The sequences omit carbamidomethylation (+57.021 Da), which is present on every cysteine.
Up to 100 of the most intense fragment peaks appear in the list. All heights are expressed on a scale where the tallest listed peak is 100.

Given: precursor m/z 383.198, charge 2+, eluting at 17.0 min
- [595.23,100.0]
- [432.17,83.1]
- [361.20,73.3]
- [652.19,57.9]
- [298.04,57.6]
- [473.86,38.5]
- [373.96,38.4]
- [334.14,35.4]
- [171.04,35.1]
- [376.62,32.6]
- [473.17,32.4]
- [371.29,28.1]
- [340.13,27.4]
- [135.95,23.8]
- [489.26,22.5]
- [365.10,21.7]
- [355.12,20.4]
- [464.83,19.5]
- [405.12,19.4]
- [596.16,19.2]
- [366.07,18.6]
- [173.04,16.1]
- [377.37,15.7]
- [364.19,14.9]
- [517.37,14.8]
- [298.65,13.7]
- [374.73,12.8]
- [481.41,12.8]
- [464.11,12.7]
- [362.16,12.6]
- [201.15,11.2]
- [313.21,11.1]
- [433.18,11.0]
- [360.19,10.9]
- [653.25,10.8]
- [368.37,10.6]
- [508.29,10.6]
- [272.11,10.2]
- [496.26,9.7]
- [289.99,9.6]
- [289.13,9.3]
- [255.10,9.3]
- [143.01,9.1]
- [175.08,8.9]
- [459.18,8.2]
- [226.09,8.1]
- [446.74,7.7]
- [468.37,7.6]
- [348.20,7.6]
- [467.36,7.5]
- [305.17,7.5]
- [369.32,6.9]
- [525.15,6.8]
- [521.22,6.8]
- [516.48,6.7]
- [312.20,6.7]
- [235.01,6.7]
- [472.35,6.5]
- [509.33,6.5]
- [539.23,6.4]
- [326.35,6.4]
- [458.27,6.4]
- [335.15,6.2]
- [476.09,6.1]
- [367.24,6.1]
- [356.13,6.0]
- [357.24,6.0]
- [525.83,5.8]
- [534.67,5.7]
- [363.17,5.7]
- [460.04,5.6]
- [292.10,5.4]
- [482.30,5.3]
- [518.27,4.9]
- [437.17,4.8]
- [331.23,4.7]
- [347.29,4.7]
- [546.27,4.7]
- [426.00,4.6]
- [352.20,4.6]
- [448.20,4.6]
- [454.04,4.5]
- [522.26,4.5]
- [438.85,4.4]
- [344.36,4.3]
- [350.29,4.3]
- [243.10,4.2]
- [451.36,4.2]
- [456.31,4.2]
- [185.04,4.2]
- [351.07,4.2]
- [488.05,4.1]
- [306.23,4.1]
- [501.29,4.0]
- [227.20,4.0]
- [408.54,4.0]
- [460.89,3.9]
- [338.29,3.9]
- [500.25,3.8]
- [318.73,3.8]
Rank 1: LGYAADR, 99%
Mods: none; Molecular formula: C33H52N10O11; Monoisotopic mass: 764.3817 Da; Bonds covered: 6 of 6; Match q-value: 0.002; Order not shown by the fragments: none
Fragment ions: y_5 = 595.23 | y_4 = 432.17 | y_3 = 361.20 | y_6 = 652.19 | y_5^2+ = 298.04 | prec-18^2+ = 373.96 | b_3 = 334.14 | b_2 = 171.04 | imm Y = 135.95 | b_4 = 405.12 | y_5 iso1 = 596.16 | y_3 iso1 = 362.16 | y_4 iso1 = 433.18 | y_6 iso1 = 653.25 | y_2-18 = 272.11 | y_2 = 289.99 | a_2 = 143.01 | y_1 = 175.08 | b_5-18 = 458.27

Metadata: Synthetic tryptic peptides representing human proteins were made in pools of about 1,000 peptides and measured by LC-MS/MS. Runs differ by peptide pool and by fragmentation method (HCD, CID, ETD, EThCD), to build a spectral library for deep-learning spectrum prediction. The fragmentation method was CID, and the measurements were made on Orbitrap Fusion ETD. The fragment scans are low resolution (about ±0.5 m/z). Origin: chemical peptide synthesis.